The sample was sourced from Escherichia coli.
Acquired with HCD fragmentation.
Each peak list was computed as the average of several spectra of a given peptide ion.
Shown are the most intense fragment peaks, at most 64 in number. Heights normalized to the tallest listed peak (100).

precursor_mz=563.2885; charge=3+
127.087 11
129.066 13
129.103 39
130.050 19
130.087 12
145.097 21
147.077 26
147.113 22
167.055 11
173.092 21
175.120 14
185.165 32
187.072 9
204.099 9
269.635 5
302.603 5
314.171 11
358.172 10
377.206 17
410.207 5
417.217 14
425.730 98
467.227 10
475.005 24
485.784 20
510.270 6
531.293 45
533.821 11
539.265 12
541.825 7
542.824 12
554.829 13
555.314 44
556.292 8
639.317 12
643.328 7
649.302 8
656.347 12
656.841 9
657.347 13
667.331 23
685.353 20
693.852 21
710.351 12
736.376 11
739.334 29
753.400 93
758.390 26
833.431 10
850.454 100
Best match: ATPPQSGAQPPARAPGGQ
Confidence: 99%
Modifications: none
Elemental formula: C71H114N24O24
Explained intensity: 55%
Source protein: Cell shape-determining protein MreC (mreC, P16926)
Residues: 350-367
Protein's organism: Escherichia coli
Residues whose order the peaks leave open: A1-T2, P3-G7, A12-A14, P15-G16
Peak annotations:
mz,ion
129.066,y1-18
130.050,y1-17
145.097,a2
147.077,y1
173.092,b2
187.072,y2-17
204.099,y2
358.172,y4
377.206,y8(2+)
410.207,int PPQS
417.217,y9-17(2+)
425.730,y9(2+)
467.227,int PPQSG
639.317,b7
656.347,y7
656.841,b14-18(2+)
657.347,b14-18(2+) isotope
710.351,b8
736.376,y8-17
753.400,y8
758.390,y16(2+)
833.431,y9-17
850.454,y9